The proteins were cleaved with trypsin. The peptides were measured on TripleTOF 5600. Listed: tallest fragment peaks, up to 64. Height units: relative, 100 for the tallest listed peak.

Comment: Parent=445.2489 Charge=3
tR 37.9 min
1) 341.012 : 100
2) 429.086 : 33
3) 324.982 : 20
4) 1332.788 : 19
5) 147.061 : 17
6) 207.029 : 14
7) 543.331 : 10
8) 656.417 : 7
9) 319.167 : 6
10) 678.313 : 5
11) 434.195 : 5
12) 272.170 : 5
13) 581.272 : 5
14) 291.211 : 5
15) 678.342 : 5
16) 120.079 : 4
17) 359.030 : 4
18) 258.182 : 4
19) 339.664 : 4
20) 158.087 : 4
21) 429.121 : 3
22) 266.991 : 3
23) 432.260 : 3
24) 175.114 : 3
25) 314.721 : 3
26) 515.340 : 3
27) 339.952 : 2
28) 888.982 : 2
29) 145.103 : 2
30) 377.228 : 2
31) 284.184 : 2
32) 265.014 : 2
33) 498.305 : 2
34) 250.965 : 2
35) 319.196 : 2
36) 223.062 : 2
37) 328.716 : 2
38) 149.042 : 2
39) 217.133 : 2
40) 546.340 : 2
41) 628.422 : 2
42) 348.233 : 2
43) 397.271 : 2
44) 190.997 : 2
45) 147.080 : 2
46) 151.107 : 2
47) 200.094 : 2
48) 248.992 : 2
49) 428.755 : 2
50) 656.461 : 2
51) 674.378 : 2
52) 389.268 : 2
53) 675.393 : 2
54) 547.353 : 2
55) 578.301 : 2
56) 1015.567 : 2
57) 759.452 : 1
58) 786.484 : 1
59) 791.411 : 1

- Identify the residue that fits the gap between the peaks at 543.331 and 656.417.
  The gap equals 113.086 and corresponds to leucine or isoleucine (L/I), which has a residue mass of 113.084.

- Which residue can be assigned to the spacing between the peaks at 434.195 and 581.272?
  The gap comes to 147.077. The residue that fits is phenylalanine (F), residue mass 147.068.

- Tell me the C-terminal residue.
  R, arginine.

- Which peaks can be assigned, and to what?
  - y3 +GSR, 319.167
- y4 +D, 434.195
- y5 +F, 581.272
- y6 +P, 678.313
- y6 2+, 339.664
- y7 +I, 791.411
- b1 2+ +[+144.1021]-R, 151.107
- b3 +IE, 543.331
- b3 2+, 272.170
- b4 +I, 656.417
- b4 2+, 328.716
- b7 +PFD, 1015.567
- b2-NH3, 397.271
- a3, 515.340
- a4, 628.422
- immonium F, 120.079

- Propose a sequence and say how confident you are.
  [+144.1021]-RIEIPFDGSR 0.99

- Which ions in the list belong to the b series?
  b1, b3, b4 and b7.

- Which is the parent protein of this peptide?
  ELMO domain-containing protein (C24_LOCUS11476, A0A5S9X8S3), residues 154 to 163 (not unique: other genes encoding it, 2).

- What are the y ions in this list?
  y3, y4, y5, y6 and y7.

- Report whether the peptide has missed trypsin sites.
  1 missed, following R1.